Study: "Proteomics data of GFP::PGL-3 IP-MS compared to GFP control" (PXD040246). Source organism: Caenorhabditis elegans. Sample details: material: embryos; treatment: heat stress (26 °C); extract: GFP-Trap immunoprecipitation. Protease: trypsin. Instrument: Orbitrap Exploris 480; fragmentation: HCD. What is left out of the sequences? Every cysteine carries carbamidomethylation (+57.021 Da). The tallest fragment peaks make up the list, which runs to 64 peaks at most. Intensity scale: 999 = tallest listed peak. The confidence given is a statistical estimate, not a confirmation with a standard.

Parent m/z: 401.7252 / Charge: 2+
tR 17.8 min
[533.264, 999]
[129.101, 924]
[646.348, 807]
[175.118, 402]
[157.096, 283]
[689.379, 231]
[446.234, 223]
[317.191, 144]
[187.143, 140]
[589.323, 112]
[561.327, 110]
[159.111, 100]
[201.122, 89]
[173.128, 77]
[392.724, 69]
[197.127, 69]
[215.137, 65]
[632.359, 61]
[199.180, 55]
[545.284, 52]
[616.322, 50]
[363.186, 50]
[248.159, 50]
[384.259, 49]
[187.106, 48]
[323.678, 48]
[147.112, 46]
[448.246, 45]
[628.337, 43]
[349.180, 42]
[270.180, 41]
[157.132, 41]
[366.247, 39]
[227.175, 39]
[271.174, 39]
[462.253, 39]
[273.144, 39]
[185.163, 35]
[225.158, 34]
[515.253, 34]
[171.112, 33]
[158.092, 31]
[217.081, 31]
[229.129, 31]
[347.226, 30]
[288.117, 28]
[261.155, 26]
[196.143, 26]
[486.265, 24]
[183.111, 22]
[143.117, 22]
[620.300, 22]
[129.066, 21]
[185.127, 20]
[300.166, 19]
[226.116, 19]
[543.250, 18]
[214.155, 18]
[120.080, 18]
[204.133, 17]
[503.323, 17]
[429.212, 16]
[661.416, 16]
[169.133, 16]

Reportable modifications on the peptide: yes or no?
None to report.

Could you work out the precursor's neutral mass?
From (m/z − 1.00728) × 2 we get 801.436 Da.

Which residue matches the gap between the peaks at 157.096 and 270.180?
That is a gap of 113.084, so it matches leucine or isoleucine (L/I) (residue mass 113.084).

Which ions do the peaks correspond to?
ion	m/z
y1 +R	175.118
y3 +AA	317.191
y4 +E	446.234
y5 +S	533.264
y6 +L	646.348
y6^2	323.678
b2 +GV	157.096
b3 +L	270.180
y1-NH3	158.092
y2-NH3	229.129
y3-NH3	300.166
y5-H2O	515.253
a2	129.101
int LS-CO	173.128
int LS-H2O	183.111
int LS	201.122
int SE	217.081
int SEA	288.117

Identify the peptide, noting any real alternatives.
GVLSEAAR
Est. probability: 99%
Alternatives: none

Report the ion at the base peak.
The peak at m/z 533.264 comes from y5, that is, the last 5 residues (SEAAR), charge 1+.

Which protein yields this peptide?
Condensin complex subunit 1 (dpy-28, Q9U2M1), residues 1237 to 1244.

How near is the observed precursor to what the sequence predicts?
The theoretical value, m/z 401.7245, yields a relative error of +1.7 ppm.

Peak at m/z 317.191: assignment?
Ion y3 is the peak at m/z 317.191: the last 3 residues (AAR), charge 1+.